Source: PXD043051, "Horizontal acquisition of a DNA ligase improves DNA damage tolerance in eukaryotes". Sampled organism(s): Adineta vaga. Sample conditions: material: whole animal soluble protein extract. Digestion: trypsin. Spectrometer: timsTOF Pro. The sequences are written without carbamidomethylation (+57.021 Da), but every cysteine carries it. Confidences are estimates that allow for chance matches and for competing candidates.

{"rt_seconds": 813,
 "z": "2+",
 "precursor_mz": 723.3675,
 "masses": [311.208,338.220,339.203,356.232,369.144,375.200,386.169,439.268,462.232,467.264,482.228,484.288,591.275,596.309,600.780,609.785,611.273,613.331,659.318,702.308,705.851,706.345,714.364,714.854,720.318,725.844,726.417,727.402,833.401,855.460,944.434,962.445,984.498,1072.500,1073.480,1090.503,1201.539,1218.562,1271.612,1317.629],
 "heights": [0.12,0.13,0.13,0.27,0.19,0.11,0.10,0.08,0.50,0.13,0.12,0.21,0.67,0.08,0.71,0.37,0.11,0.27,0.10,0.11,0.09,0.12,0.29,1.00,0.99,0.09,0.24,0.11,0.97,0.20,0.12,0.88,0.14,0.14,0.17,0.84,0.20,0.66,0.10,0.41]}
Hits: {"KVQQELEESAER": "confident"}
Modifications: none
Elemental formula: C59H100N18O24
Precursor mass error: +3.2 ppm
Matched intensity: 92%
Backbone bonds with an ion: 10 of 11
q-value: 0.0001
Neutral mass: 1444.720 Da
Order not shown by the fragments: A10-E11
Fragment annotation: 375.200 = y3 | 462.232 = y4 | 591.275 = y5 | 720.318 = y6 | 833.401 = y7 | 962.445 = y8 | 1090.503 = y9 | 1218.562 = y10 | 609.785 = y10^2+ | 1317.629 = y11 | 659.318 = y11^2+ | 356.232 = b3 | 484.288 = b4 | 613.331 = b5 | 726.417 = b6 | 855.460 = b7 | 984.498 = b8 | 1271.612 = b11 | 702.308 = y6-H2O | 944.434 = y8-H2O | 1072.500 = y9-H2O | 1073.480 = y9-NH3 | 1201.539 = y10-NH3 | 600.780 = y10-H2O^2+ | 338.220 = b3-H2O | 339.203 = b3-NH3 | 467.264 = b4-NH3 | 596.309 = b5-NH3 | 714.364 = precursor-H2O^2+ | 714.854 = precursor-NH3^2+ | 386.169 = internal-QQE